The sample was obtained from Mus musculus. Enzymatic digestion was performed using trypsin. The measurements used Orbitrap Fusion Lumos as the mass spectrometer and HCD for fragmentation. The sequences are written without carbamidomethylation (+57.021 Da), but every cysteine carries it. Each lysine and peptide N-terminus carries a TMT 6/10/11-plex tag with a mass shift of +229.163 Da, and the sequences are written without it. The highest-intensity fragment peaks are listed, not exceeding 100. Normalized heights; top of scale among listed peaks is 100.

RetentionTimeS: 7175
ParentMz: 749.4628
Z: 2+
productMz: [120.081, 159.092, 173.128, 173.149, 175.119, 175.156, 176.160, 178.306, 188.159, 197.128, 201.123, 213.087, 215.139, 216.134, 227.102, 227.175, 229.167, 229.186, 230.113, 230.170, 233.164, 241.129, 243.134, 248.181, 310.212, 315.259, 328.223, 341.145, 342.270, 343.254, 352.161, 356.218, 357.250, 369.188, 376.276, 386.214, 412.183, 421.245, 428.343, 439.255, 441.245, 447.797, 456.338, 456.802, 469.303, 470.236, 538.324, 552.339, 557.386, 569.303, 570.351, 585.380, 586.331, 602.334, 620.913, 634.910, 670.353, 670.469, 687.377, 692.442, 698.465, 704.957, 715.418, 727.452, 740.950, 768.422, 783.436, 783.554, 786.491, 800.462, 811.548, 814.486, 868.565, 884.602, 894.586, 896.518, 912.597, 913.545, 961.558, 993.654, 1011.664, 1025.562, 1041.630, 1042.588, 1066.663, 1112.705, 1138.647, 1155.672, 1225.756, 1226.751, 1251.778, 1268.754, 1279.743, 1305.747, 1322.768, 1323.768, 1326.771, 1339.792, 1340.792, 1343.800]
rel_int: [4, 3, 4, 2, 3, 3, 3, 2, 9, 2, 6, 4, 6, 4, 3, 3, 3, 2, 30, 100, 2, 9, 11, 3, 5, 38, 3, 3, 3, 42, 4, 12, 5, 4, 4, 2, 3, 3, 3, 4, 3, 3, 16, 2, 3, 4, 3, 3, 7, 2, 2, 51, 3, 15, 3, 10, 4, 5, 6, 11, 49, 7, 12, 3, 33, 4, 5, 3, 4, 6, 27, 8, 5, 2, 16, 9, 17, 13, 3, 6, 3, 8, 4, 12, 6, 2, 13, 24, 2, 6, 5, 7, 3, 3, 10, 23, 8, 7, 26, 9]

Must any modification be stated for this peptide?
Nope.

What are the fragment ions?
int(TV-CO): 173.128
int(LT-H2O): 197.128
int(TV): 201.123
y2-NH3: 213.087
int(LT): 215.139
int(LL): 227.175
y2: 230.113
intact tag: 230.170
int(LE): 243.134
int(LLT-H2O): 310.212
a1: 315.259
int(LLT): 328.223
b1: 343.254
int(LEL): 356.218
y3-NH3: 369.188
y3: 386.214
a2: 428.343
b2: 456.338
int(LELL): 469.303
y4-NH3: 470.236
a3: 557.386
y5-NH3: 569.303
b3: 585.380
y5: 586.331
b9(2+): 634.910
y6-NH3: 670.353
a4: 670.469
y6: 687.377
b4: 698.465
precursor-NH3(2+): 740.950
y7-NH3: 783.436
a5: 783.554
y7: 800.462
b5: 811.548
a6: 884.602
b6-H2O: 894.586
y8-NH3: 896.518
b6: 912.597
y8: 913.545
b7-H2O: 993.654
b7: 1011.664
y9-NH3: 1025.562
y9: 1042.588
b8: 1112.705
y10-NH3: 1138.647
y10: 1155.672
b9-NH3: 1251.778

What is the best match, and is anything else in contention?
1. ILELLTVTRPN (firm, 99%)

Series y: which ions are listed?
y2, y3, y5, y6, y7, y8, y9 and y10.

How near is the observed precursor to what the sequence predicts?
Calculated m/z: 749.4637; error: -1.2 ppm.

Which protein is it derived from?
Peroxisomal acyl-coenzyme A oxidase 1 (Acox1, Q9R0H0), residues 592 to 602 (not unique: other genes encoding it, 1).